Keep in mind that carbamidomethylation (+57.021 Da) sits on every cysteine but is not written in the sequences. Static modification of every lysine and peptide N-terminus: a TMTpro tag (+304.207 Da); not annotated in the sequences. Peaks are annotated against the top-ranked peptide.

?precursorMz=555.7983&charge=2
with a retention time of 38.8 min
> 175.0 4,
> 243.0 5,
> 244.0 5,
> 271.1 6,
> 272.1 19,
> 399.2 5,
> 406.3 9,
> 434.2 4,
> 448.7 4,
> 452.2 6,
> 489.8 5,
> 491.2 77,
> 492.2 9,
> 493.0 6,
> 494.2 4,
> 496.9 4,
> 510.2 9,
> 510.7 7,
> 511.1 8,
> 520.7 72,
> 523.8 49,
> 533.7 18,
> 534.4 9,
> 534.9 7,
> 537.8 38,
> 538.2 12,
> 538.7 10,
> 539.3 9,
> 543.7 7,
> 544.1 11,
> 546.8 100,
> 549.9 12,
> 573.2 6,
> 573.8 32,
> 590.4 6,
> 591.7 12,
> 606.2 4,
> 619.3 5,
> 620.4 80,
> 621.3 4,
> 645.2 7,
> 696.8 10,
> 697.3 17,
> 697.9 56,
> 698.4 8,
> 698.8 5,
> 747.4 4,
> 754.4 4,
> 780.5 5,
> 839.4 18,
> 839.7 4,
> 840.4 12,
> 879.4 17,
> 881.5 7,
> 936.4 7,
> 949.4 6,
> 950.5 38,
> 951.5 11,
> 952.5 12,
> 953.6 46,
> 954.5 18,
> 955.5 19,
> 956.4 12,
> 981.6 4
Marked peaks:
mz,ion
175.0,y1
491.2,y4
606.2,y5
406.3,b1
620.4,b3
780.5,b4
879.4,b5
936.4,b6
546.8,parent-H2O 2+
492.2,y4 iso1
621.3,b3 iso1
Possible identities:
#1 TVDCVGR [confident]
Modified residues: only the fixed ones | Monoisotopic mass: 1109.5824 Da | Precursor error: -0.3 ppm | Bond coverage: 6 of 6 | Order not fixed by the main ion series: none

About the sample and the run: The sample was taken from Streptomyces formicae. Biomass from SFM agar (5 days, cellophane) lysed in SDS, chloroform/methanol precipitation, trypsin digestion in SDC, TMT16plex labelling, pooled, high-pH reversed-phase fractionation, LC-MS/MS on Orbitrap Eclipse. Experimental condition: material: whole-cell biomass; medium: SFM agar; time: 5 days growth. The sample was digested using trypsin. Instrument: Orbitrap Eclipse; fragmentation: CID. Fragment tolerance: 0.5 m/z.